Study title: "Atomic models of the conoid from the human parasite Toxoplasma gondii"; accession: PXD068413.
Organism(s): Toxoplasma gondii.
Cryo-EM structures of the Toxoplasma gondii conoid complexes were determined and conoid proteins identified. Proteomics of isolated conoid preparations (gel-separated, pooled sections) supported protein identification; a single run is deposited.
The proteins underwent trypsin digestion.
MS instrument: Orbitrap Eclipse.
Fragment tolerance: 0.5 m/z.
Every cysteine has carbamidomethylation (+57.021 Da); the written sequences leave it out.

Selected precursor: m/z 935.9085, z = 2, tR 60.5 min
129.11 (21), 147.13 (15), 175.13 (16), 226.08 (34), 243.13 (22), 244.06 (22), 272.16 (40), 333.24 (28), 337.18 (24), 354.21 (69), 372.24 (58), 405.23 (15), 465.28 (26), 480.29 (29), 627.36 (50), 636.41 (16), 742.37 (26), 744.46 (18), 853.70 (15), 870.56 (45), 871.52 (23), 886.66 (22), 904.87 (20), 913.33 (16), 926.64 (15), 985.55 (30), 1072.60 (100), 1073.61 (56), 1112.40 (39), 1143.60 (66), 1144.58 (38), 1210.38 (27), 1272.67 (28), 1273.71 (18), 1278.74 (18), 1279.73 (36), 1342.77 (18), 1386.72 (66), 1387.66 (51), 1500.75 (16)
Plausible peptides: {"ENQINEASDGADFFGEK": "99%"}
Molecular formula: C79H115N21O32; Monoisotopic mass: 1869.8017 Da; Precursor mass error: +0.4 ppm; Matched intensity: 65%; Bonds covered: 13 of 16; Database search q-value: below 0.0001; Organism: Toxoplasma gondii; Neutral mass: 1869.802 Da; Residues whose order the peaks leave open: E1-N2, G10-A11, G15-E16
Fragment annotation: y1-H2O = 129.11; y1 = 147.13; b2 = 244.06; y3 = 333.24; b3-H2O = 354.21; b3 = 372.24; y4 = 480.29; y5 = 627.36; y6 = 742.37; y8 = 870.56; b8 = 886.66; y9 = 985.55; y10 = 1072.60; y10 13C = 1073.61; y11 = 1143.60; y11 13C = 1144.58; y12 = 1272.67; y12 13C = 1273.71; y13 = 1386.72; y13 13C = 1387.66